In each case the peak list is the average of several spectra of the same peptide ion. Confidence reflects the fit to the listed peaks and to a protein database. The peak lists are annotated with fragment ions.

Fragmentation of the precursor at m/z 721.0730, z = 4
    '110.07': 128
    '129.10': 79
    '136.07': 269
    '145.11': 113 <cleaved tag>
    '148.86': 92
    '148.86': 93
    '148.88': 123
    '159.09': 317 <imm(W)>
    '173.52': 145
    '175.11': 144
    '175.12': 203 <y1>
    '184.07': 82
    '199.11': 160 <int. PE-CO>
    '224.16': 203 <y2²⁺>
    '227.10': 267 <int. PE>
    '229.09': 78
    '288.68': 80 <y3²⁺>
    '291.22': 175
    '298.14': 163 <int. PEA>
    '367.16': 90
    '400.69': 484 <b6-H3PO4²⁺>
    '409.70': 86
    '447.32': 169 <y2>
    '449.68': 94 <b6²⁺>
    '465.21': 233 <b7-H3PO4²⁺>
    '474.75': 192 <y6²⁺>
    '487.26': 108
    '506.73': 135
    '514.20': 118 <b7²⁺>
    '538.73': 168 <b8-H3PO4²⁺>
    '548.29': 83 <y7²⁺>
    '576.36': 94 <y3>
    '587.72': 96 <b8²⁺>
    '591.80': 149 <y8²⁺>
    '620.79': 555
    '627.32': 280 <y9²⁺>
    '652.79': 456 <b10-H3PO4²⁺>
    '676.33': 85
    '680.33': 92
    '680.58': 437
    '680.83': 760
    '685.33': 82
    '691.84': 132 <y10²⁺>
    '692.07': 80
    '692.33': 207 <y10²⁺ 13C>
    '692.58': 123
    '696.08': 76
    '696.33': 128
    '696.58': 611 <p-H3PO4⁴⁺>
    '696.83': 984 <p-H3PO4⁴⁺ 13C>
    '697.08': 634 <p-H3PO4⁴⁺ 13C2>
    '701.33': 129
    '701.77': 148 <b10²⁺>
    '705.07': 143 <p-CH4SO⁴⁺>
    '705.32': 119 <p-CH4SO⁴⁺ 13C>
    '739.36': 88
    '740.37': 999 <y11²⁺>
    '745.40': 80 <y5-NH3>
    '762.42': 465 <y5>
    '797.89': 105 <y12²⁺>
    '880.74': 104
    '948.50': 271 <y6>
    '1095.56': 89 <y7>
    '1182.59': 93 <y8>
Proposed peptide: (+144.10)-S(+79.97)NSRNDEM(+15.99)LDPEASFWGEEK(+144.10)R
Conf.: 0.75
Could also be: (+144.10)-SNS(+79.97)RNDEM(+15.99)LDPEASFWGEEK(+144.10)R, 0.25

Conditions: Species: Plasmodium falciparum. Fragmentation technique: HCD.